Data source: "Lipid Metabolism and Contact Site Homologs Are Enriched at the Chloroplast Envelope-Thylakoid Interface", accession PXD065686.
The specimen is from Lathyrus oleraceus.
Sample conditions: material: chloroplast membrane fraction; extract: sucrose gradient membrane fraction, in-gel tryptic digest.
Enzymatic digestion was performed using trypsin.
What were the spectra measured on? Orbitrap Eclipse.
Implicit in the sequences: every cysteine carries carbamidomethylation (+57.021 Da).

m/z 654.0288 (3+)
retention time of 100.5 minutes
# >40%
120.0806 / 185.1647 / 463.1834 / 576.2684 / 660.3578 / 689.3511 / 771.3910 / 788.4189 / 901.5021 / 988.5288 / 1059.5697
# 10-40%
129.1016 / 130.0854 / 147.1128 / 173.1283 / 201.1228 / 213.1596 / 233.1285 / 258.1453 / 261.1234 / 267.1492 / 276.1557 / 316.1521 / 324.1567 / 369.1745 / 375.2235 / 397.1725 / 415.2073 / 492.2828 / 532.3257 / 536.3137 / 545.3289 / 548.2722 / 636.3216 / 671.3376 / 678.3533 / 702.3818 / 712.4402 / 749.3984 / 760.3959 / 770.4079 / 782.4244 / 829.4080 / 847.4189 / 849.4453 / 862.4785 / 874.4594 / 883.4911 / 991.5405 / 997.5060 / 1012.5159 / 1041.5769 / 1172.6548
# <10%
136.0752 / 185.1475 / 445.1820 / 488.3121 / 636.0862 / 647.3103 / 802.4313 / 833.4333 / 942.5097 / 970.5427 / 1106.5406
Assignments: 147.11 -> y1; 276.16 -> y2; 375.22 -> y3; 488.31 -> y4; 545.33 -> y5; 660.36 -> y6; 988.53 -> y9; 874.46 -> y16^2+; 213.16 -> b2; 788.42 -> b7; 901.50 -> b8; 1059.57 -> b10; 1172.65 -> b11; 129.10 -> y1-H2O; 130.09 -> y1-NH3; 258.15 -> y2-H2O; 771.39 -> y7-NH3; 770.41 -> b7-H2O; 883.49 -> b8-H2O; 185.16 -> a2; 173.13 -> SL-CO internal; 201.12 -> SL internal; 233.13 -> PY-CO internal; 261.12 -> PY internal; 316.15 -> SDL internal; 463.18 -> PYSD internal; 576.27 -> PYSDL internal; 689.35 -> PYSDLI internal; 136.08 -> Y immonium
Best hit: IVPYSDLIASLQN(+0.98)GIVEK
Est. probability: 0.99
Modifications: deamidation on N13 | Chemical formula: C89H146N20O29 | Matched intensity: 66% | Source protein: Inactive ATP-dependent zinc metalloprotease FTSHI 3 (KIW84_011624, A0A9D5BFE7) | Protein positions: 180-197 | Taxon: Pisum sativum | Neutral mass: 1959.065 Da | Order taken from the database: I1-V2, P3-L7